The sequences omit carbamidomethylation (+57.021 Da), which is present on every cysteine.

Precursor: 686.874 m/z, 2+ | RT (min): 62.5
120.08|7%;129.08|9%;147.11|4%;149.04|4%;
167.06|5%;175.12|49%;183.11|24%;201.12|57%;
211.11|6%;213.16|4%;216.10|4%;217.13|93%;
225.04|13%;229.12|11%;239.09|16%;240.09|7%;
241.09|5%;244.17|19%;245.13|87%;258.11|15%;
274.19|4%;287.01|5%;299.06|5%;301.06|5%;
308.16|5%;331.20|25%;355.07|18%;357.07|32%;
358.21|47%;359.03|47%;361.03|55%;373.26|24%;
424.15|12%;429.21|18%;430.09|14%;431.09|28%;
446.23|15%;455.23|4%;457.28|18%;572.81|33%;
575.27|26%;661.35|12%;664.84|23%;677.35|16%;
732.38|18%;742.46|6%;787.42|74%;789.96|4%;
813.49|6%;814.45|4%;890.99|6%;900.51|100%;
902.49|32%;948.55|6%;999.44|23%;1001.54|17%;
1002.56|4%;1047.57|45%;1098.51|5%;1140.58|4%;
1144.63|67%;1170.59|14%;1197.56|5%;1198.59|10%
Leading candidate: EVPFLVIEDSPK - secure, 99%
Matched intensity: 41%
Bond coverage: 9 of 11
From protein: Potassium efflux system family protein (BruAb1_1325, Q57CH5)
Protein positions: 459-470
Protein's organism: Brucella abortus
Order not shown by the fragments: E1-V2, V6-I7
Identified fragments:
  147.11 y1+
  244.17 y2+
  331.20 y3+
  446.23 y4+
  575.27 y5+
  787.42 y7+
  900.51 y8+
  1047.57 y9+
  1144.63 y10+
  572.81 y10++
  229.12 b2+
  211.11 b2-H2O+
  308.16 b3-H2O+
  455.23 b4-H2O+
  201.12 a2+
  358.21 int. PFL
  457.28 int. VPFL
  120.08 immonium F

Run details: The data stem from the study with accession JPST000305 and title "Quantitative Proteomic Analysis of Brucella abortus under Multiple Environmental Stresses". The sample derives from Brucella abortus. Conditions of this sample: strain: 104-M; material: cells. Protease: trypsin. Measurements were performed with Q Exactive as the instrument.